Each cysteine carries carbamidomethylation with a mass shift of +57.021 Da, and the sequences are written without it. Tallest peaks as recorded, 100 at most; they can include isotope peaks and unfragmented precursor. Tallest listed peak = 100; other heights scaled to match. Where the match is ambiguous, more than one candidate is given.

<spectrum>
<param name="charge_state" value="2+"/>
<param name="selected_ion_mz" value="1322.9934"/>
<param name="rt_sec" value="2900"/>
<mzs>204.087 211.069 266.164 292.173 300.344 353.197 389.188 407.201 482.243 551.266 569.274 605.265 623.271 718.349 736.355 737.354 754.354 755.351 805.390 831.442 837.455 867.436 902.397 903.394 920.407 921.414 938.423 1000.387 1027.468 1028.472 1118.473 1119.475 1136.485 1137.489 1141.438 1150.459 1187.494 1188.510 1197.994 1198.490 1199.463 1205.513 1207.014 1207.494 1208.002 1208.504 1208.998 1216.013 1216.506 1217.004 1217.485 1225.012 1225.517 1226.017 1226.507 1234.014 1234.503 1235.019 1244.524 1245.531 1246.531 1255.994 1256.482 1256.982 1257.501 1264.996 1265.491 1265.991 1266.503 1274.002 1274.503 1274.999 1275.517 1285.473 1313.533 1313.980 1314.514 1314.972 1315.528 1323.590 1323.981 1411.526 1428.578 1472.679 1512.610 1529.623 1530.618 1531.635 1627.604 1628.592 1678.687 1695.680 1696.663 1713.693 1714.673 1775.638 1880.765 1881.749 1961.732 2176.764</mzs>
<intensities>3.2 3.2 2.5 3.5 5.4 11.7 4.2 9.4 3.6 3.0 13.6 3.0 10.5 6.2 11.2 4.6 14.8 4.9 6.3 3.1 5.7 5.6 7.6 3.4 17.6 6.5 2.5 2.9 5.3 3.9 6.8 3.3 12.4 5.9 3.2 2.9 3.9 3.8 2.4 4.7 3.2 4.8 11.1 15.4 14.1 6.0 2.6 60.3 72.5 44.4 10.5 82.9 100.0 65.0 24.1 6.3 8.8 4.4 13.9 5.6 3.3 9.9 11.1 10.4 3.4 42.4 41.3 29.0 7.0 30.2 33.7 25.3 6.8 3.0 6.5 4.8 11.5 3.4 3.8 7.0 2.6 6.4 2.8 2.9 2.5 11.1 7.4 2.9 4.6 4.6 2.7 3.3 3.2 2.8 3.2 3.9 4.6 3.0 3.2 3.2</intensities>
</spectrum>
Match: ER[+6.0201]DSELS[+79.9663]DTDS[+79.9663]GCCLGQSESDK[+4.0251] (confidence 0.98)
Molecular formula: C87[13C]6H149[2H]4N29O52P2S2; Share of listed intensity explained: 29%; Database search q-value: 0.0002; Measured neutral mass: 2643.972 Da; Residues whose order the peaks leave open: E1-R2, S4-E5, S7-D8, T9-D10, G16-Q17, D21-K22
Peak assignments:
mz,ion
1274.50,parent-H3PO4++ M+1
1274.00,parent-H3PO4++
1275.00,parent-H3PO4++ M+2
920.41,b8-H3PO4
754.35,y7
1244.52,y11
569.27,y5
1136.49,b10-H3PO4
353.20,y3
736.36,b6
1529.62,y14-H3PO4
623.27,b5
407.20,b3
1530.62,y14-H3PO4 M+1
1313.53,y12-H3PO4
921.41,b8-H3PO4 M+1
1411.53,y12
805.39,b7-H3PO4
718.35,b6-H2O
1137.49,b10-H3PO4 M+1
867.44,y8
1245.53,y11 M+1
1027.47,y9
755.35,y7 M+1
1313.98,parent-H2O++
737.35,b6 M+1
1627.60,y14
389.19,b3-H2O
1187.49,y10
1028.47,y9 M+1
482.24,y4
292.17,b2
1246.53,y11 M+2
1141.44,b20-H3PO4++
551.27,y5-H2O
605.27,b5-H2O
1000.39,b8-H2O
1428.58,y13-H3PO4
266.16,y2

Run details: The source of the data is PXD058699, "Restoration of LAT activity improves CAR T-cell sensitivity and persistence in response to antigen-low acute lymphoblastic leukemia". Organism(s): Homo sapiens. The study asks why CD22BBz CAR T-cells respond poorly to antigen-low leukemia, using SILAC phosphoproteomics. CD22BBz CAR Jurkat cells were co-incubated for 15 minutes with NALM6 cells expressing wild-type or low CD22. Heavy and light CAR-Jurkat cells were mixed per replicate, with label-flip in two of four replicates. Sample details: strain: Jurkat (CD22BBz CAR clone) co-incubated with NALM6; material: cells; time: 15 min co-incubation; extract: phosphopeptides (TiO2 and Fe-NTA enrichment); fraction: high pH fraction 11. Digestion of the proteins employed trypsin. The peptide ions were fragmented by HCD; the mass spectrometer was Q Exactive HF-X.